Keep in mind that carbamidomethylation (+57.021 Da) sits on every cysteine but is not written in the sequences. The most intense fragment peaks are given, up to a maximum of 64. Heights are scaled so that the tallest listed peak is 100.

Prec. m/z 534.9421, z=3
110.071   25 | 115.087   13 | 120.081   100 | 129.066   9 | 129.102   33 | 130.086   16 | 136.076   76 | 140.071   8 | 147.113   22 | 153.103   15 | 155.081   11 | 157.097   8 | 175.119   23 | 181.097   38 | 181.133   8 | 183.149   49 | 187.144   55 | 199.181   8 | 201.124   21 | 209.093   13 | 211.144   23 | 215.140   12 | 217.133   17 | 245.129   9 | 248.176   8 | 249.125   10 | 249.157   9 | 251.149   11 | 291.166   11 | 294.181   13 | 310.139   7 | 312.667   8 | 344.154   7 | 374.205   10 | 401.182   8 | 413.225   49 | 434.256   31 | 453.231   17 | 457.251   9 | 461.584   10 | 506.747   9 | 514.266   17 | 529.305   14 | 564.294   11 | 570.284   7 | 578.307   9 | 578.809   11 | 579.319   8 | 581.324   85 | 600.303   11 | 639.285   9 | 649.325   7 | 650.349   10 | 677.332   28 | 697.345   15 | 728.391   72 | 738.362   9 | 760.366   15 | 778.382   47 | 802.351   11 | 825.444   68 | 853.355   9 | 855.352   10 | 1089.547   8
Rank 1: GYT(-h2o)PIYTPFFMRK (good, 85%)
Modifications: dehydration on T3 | Bonds covered: 10 of 12 | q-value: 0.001 | Taxon: Mus musculus | Precursor neutral mass: 1601.804 Da
Assignments: imm. F = 120.081, y4 = 581.324, imm. Y = 136.076, y5 = 728.391, y6 = 825.444, y6++ = 413.225, int PI-CO = 183.149, b7 = 778.382, int T(-h2o)P = 181.097, y1-H2O = 129.102, y3 = 434.256, b6 = 677.332, int PI = 211.144, y1 = 147.113, b5 = 514.266, int PF-CO = 217.133, y1-NH3 = 130.086, int T(-h2o)P-CO = 153.103, b7-H2O = 760.366, int T(-h2o)PI = 294.181, y4++ = 291.166, y4-NH3 = 564.294, int PIY = 374.205, y10++ = 650.349, y11+++ = 461.584, int PF = 245.129, b4 = 401.182, y8 = 1089.547

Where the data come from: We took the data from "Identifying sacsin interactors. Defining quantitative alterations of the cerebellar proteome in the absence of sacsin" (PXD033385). The study covers Homo sapiens and Mus musculus. Conditions of this sample: strain: C57BL/6; material: cerebellum; genotype: Sacs knockout; extract: whole tissue lysate (8 M urea); method: Orbitrap Exploris 480. Protein cleavage by trypsin. The peptide ions were fragmented by HCD.